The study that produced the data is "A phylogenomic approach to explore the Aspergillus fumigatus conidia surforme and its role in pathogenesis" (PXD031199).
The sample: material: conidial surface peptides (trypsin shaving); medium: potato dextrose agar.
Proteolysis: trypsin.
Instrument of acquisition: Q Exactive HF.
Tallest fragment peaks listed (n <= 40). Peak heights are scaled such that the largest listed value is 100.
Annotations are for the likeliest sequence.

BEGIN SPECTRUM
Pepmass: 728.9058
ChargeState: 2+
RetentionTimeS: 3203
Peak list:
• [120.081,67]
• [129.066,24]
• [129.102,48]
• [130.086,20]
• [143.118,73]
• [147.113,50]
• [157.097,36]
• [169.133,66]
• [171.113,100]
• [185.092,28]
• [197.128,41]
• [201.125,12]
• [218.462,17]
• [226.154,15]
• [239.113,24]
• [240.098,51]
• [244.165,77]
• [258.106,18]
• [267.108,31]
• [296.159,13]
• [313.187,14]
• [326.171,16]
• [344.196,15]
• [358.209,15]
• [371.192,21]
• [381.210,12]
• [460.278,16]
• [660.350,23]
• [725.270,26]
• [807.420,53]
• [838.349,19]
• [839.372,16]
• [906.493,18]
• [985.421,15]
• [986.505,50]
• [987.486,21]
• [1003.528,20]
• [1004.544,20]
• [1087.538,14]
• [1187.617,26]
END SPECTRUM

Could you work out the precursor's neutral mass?
In daltons, 1455.797, from (m/z − 1.00728) × 2.

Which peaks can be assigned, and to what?
147.113	y1
460.278	y4
660.350	y6
807.420	y7
906.493	y8
1003.528	y9
1187.617	y11
171.113	b2
129.102	y1-18
130.086	y1-17
986.505	y9-17
143.118	a2
157.097	int(PS-28)
169.133	int(VP-28)
185.092	int(PS)
197.128	int(VP)
344.196	int(PVF)
381.210	int(VPSP)
120.081	imm. F

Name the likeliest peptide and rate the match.
AVVPSPVFAEEAIK
Probability correct: 99%

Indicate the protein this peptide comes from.
Elongation factor 1-gamma 1 (IFM53868_08222, A0ABQ1B864, Aspergillus udagawae), residues 205 to 218; number of other genes with the same peptide: 3.

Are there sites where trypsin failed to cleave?
Missed sites: 0.